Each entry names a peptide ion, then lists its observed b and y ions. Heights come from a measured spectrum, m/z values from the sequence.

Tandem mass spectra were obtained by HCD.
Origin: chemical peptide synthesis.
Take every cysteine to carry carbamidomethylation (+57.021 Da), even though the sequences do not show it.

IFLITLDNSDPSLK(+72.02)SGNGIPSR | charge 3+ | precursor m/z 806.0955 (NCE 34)
175.119	100	y1
261.160	58	b2
359.204	70	y3
374.244	29	b3
588.376	9	b5
643.352	13	y6
700.362	26	y13(2+)
700.374	26	y7
787.406	52	y8
987.522	40	y9
1100.606	14	y10
1187.638	84	y11
1284.691	10	y12

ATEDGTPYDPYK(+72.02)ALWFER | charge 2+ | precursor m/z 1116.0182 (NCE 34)
173.092	6	b2
175.119	14	y1
302.135	1	b3
304.162	7	y2
417.162	3	b4
451.230	13	y3
575.231	4	b6
637.309	16	y4
641.335	4	y9(2+)
750.393	10	y5
821.430	20	y6
828.906	1	y12(2+)
879.430	1	y13(2+)
1021.547	10	y7
1184.610	5	y8
1281.663	100	y9
1396.690	16	y10
1559.753	4	y11
1656.806	39	y12
1814.875	2	y14

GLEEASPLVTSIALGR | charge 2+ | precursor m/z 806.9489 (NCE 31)
171.113	27	b2
175.119	13	y1
232.140	10	y2
300.155	14	b3
345.224	4	y3
416.262	10	y4
429.198	8	b4
500.235	8	b5
513.819	4	y10(2+)
529.346	6	y5
557.335	1	y11(2+)
587.267	3	b6
616.378	10	y6
717.425	24	y7
797.404	2	b8
816.494	19	y8
896.472	2	b9
929.578	6	y9
997.520	5	b10
1026.631	100	y10
1084.552	3	b11
1113.663	52	y11
1184.700	21	y12
1197.636	1	b12
1313.742	10	y13
1442.785	1	y14

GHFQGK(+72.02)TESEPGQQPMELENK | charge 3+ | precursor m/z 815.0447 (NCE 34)
131.081	7	y2(2+)
147.113	44	y1
195.088	20	b2
261.156	28	y2
342.156	10	b3
390.198	12	y3
470.215	21	b4
503.282	19	y4
632.325	14	y5
635.808	25	y11(2+)
727.352	33	b6
828.400	9	b7
860.418	100	y7
957.442	19	b8
1044.474	22	b9
1173.517	41	b10
1270.610	35	y11

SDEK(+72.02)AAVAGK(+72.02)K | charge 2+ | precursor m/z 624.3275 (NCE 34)
147.113	19	y1
203.066	24	b2
332.109	10	b3
347.229	14	y2
387.187	1	b7(2+)
404.250	36	y3
458.777	4	y8(2+)
475.287	60	y4
523.298	1	y9(2+)
532.225	13	b4
574.356	35	y5
603.262	8	b5
645.393	66	y6
674.299	6	b6
716.430	100	y7
773.368	1	b7
844.405	1	b8
916.546	25	y8
1045.589	10	y9
1160.616	1	y10

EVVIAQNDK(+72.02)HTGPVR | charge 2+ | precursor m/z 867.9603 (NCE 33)
175.119	23	y1
229.118	88	b2
274.187	1	y2
328.187	75	b3
371.240	7	y3
428.262	28	y4
433.746	3	y7(2+)
441.271	16	b4
512.308	4	b5
529.309	31	y5
548.281	3	y9(2+)
603.809	12	b10(2+)
612.310	6	y10(2+)
647.829	20	y11(2+)
666.368	29	y6
704.371	18	y12(2+)
753.905	10	y13(2+)
754.409	12	b7
803.439	2	y14(2+)
866.484	35	y7
981.511	20	y8
1069.552	2	b9
1095.554	45	y9
1206.611	21	b10
1223.613	50	y10
1294.650	100	y11
1407.734	37	y12
1506.802	10	y13
1560.802	3	b14

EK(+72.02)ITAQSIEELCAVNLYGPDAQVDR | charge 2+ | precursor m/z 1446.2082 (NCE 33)
175.119	38	y1
290.146	11	y2
330.166	59	b2
389.214	11	y3
443.250	20	b3
517.273	6	y4
544.298	6	b4
588.310	74	y5
615.335	7	b5
703.337	5	y6
743.393	7	b6
800.390	28	y7
822.911	4	b14(2+)
830.425	7	b7
857.411	100	y8
1020.474	46	y9
1133.559	24	y10
1247.601	59	y11
1346.670	21	y12
1417.707	18	y13
1474.709	18	b12

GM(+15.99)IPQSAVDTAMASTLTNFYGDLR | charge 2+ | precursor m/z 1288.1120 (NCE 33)
175.119	30	y1
205.064	51	b2
288.203	100	y2
318.148	13	b3
403.230	6	y3
460.251	12	y4
623.315	17	y5
630.292	4	b6
701.329	4	b7
770.383	16	y6
800.397	8	b8
884.426	14	y7
985.474	26	y8
1087.509	4	b11
1098.558	20	y9
1129.542	8	y21(2+)
1199.605	19	y10
1286.638	41	y11
1357.675	41	y12
1488.715	41	y13
1559.752	33	y14
1660.800	29	y15
1691.798	4	b17
1775.827	31	y16
1874.895	18	y17
1945.932	7	y18

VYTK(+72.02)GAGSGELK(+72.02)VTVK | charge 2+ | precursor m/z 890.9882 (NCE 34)
147.113	11	y1
246.181	7	y2
263.139	27	b2
347.229	24	y3
364.187	7	b3
446.297	16	y4
447.222	8	b9(2+)
646.413	18	y5
759.497	9	y6
945.562	18	y8
1032.594	16	y9
1089.615	55	y10
1160.652	26	y11
1217.674	100	y12
1417.790	14	y13
1518.837	12	y14

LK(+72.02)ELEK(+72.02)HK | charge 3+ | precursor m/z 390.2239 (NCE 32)
142.589	2	y2(2+)
147.113	100	y1
242.648	33	y3(2+)
284.172	32	y2
307.169	4	y4(2+)
314.207	23	b2
363.711	13	y5(2+)
428.232	25	y6(2+)
443.250	34	b3
484.288	28	y3
511.779	1	b7(2+)
528.290	99	y7(2+)
556.334	8	b4
613.330	27	y4
685.377	3	b5
726.414	29	y5
855.457	10	y6